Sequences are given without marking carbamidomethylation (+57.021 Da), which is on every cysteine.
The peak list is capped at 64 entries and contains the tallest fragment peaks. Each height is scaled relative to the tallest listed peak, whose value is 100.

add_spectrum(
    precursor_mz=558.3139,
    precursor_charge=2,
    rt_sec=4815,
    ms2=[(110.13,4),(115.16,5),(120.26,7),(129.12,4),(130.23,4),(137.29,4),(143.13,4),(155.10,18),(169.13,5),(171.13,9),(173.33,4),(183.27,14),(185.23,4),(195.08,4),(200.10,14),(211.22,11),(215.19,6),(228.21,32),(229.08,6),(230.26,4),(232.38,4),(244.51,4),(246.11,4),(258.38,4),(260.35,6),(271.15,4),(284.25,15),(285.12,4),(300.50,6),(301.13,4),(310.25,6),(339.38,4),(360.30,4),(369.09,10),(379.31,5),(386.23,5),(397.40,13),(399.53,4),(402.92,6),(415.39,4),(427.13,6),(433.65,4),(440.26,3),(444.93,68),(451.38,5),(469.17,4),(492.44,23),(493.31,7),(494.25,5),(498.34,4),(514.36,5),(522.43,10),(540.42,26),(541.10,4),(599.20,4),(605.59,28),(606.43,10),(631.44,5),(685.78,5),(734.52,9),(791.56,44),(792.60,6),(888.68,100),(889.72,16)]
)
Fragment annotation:
492.44,y4+
605.59,y5+
734.52,y6+
791.56,y7+
888.68,y8+
444.93,y8++
228.21,b2+
211.22,b2-NH3+
120.26,immonium F
792.60,y7+ M+1
889.72,y8+ M+1
Best hit: LNPGELGFLR
Match probability: 99%
Other contenders: none found
Formula: C51H82N14O14
Calculated mass: 1114.6135 Da
Intensity explained: 51%
Bond coverage: 5 of 9
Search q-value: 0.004
Protein: Transcription-repair-coupling factor (mfd, Q9RU62)
Taxon: Deinococcus radiodurans
Residues the ladder does not order: L1-N2, G7-R10

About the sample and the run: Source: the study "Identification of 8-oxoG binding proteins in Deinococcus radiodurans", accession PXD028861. The sample was prepared from Deinococcus radiodurans R1 = ATCC 13939 = DSM 20539. Experimental condition: strain: R1 (ATCC 13939); material: whole-cell lysate; genotype: wild type; treatment: 8-oxoG-modified RNA bait; medium: TGY; time: harvested at OD600 0.8; extract: RNA affinity pull-down eluate. The proteins underwent trypsin digestion. How were the ions fragmented? By HCD. Fragments were measured at unit resolution, so match them within 0.5 m/z.